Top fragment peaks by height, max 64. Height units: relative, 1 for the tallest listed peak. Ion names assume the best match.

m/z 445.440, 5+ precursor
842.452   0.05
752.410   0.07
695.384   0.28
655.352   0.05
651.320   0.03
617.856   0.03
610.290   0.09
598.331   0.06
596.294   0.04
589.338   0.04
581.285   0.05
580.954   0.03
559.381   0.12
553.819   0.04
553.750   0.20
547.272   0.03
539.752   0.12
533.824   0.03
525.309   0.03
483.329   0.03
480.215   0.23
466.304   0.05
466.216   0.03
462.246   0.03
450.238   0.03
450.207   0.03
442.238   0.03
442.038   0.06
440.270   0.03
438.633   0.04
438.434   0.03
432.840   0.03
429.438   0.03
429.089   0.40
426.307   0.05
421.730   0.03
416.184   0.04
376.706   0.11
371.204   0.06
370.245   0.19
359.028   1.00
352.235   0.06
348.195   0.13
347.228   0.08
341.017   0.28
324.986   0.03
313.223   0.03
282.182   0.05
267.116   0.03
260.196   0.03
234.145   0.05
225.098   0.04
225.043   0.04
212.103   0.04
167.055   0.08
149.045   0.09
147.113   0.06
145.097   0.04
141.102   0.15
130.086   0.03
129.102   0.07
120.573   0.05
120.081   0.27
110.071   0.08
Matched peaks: 147.11 is y1, 234.15 is y2, 371.20 is y3, 598.33 is y5, 695.38 is y6, 348.20 is y6²⁺, 842.45 is y7, 421.73 is y7²⁺, 547.27 is y14³⁺, 580.95 is y15³⁺, 370.25 is b3, 483.33 is b4, 553.82 is b10²⁺, 129.10 is y1-H2O, 130.09 is y1-NH3, 282.18 is b2-NH3, 141.10 is b2-H2O²⁺, 352.24 is b3-H2O, 466.30 is b4-NH3, 442.04 is parent-NH3⁵⁺, 462.25 is internal PNIH, 110.07 is imm. H, 120.08 is imm. F, 442.24 is parent-NH3⁵⁺+i, 581.29 is y15³⁺+i
Sequences that fit: {"[+57.0215]-KLALTASHINQM[+15.9949]FPNIHSK": "60%", "K[+57.0215]LALTASHINQM[+15.9949]FPNIHSK": "10%"}
Localization is not certain.
Neutral mass: 2222.164 Da

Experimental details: Sample source (organism): Caenorhabditis elegans. Sample conditions: treatment: BS3 cross-linking; dose: 0.5 mM BS3; extract: in-gel trypsin digest of cross-linked bands. The digestion used trypsin. Instrument = Orbitrap Ascend.